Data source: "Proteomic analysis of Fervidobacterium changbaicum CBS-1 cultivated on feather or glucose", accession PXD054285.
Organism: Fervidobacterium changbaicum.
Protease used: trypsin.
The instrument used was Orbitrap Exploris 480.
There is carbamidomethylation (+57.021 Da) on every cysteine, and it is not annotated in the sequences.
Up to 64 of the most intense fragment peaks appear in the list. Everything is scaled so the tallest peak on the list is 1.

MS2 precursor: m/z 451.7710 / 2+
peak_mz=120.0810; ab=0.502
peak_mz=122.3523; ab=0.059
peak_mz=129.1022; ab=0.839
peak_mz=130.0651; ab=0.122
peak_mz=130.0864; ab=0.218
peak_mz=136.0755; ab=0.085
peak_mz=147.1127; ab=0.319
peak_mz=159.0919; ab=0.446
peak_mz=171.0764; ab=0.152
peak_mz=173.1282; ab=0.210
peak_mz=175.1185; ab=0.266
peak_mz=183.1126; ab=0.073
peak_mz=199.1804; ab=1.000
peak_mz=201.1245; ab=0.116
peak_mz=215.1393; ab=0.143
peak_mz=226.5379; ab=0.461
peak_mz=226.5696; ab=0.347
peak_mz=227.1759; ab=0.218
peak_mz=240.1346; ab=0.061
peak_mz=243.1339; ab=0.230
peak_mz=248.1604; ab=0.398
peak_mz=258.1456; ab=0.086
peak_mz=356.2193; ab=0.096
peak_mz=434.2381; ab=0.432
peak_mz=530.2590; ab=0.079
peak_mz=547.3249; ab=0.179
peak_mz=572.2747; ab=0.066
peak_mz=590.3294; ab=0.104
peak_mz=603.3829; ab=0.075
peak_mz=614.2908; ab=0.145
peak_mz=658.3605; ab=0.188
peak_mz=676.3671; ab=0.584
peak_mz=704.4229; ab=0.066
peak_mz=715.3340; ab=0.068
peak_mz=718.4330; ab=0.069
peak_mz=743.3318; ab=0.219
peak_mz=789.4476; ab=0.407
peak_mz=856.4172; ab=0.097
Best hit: ILEIWTK
Confidence: 0.99
Not ruled out: none
PTMs: none
Molecular formula: C44H71N9O11
Backbone bonds with an ion: 6 of 6
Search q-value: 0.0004
From protein: DNA-directed RNA polymerase subunit alpha (rpoA, A0ABX5QRN4)
Protein positions: 200-206
Precursor neutral mass: 901.527 Da
Peptide ends: one end was not made by the enzyme
Residues the ladder does not order: none
Labelled peaks:
m/z 147.11: y1
m/z 248.16: y2
m/z 434.24: y3
m/z 547.32: y4
m/z 676.37: y5
m/z 789.45: y6
m/z 227.18: b2
m/z 356.22: b3
m/z 129.10: y1-H2O
m/z 130.09: y1-NH3
m/z 658.36: y5-H2O
m/z 199.18: a2
m/z 215.14: int LE-CO
m/z 243.13: int LE
m/z 530.26: int EIWT
m/z 159.09: immonium W